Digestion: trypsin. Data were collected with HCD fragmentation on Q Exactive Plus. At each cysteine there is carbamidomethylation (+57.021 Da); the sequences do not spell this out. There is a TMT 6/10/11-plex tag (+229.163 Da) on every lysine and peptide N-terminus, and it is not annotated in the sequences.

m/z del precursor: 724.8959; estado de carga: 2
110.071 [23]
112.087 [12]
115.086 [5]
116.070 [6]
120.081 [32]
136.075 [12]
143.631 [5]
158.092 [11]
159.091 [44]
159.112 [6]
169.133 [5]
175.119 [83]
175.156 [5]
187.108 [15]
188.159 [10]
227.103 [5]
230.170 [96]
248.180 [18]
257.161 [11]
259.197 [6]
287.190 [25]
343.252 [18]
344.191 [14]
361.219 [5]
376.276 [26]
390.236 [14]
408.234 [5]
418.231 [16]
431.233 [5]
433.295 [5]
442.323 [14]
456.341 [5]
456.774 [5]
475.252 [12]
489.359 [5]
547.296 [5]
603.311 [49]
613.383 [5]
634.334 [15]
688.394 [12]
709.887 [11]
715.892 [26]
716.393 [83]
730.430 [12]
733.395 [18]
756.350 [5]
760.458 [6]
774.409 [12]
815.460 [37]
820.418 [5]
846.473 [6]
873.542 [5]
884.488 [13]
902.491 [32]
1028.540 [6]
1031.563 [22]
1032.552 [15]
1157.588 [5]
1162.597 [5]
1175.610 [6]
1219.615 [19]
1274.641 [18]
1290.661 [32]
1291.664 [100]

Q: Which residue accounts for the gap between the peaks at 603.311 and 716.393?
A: The residue mass of leucine or isoleucine (L/I) is 113.084, which matches the gap of 113.082.

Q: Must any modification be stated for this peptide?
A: No.

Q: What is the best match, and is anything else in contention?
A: GMGQIVSWSVR (99%)

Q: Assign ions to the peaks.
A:
y1 +R: 175.119
y3 +SV: 361.219
y4 +W: 547.296
y5 +S: 634.334
y6 +V: 733.395
y7 +I: 846.473
y9 +GQ: 1031.563
y10 +M: 1162.597
b1 +G: 287.190
b2 +M: 418.231
b3 +G: 475.252
b4 +Q: 603.311
b5 +I: 716.393
b6 +V: 815.460
b7 +S: 902.491
b9 +WS: 1175.610
y1-NH3: 158.092
y2-NH3: 257.161
y3-NH3: 344.191
b7-H2O: 884.488
b9-H2O: 1157.588
a1: 259.197
a2: 390.236
a5: 688.394
precursor-H2O++: 715.892
int VS-CO: 159.112
int VS: 187.108
imm(R-NH3): 112.087
imm(W): 159.091
tag ion: 230.170